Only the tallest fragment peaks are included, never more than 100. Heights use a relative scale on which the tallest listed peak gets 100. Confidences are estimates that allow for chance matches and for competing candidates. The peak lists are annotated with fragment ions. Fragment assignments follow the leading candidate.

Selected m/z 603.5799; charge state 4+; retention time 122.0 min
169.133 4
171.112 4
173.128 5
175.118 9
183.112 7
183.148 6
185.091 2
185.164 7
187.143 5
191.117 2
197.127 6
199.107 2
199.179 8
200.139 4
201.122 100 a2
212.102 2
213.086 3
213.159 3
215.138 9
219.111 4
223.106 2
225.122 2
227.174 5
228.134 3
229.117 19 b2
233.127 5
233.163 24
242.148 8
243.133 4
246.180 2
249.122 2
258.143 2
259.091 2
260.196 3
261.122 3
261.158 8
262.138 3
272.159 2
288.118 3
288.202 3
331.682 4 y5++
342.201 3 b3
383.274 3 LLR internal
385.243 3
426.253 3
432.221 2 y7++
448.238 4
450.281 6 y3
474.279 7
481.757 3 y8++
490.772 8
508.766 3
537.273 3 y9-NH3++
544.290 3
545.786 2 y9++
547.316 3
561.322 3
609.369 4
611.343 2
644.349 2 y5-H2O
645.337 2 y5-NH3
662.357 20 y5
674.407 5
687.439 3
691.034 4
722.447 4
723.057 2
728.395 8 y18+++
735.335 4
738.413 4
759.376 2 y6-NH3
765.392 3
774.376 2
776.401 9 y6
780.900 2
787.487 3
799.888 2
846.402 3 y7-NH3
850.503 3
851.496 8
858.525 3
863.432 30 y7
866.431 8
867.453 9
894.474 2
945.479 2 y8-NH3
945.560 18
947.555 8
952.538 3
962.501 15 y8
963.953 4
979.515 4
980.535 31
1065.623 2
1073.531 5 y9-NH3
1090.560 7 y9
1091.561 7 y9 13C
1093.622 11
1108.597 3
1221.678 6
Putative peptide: DILLRPELEEIQVSNPDRFK
Assignment confidence: good
PTMs: none | Chemical formula: C107H175N29O34 | Monoisotopic mass: 2410.2856 Da | Error: +2.0 ppm | Backbone bonds with an ion: 8 of 19 | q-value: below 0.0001 | From protein: NADH-cytochrome b5 reductase (CYB5R3, A0A671XFI9)

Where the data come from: Sample source (organism): Sparus aurata. Recorded for this sample: material: skin mucus; treatment: hypoxia. The proteins were cleaved with trypsin. Spectra were acquired on Q Exactive.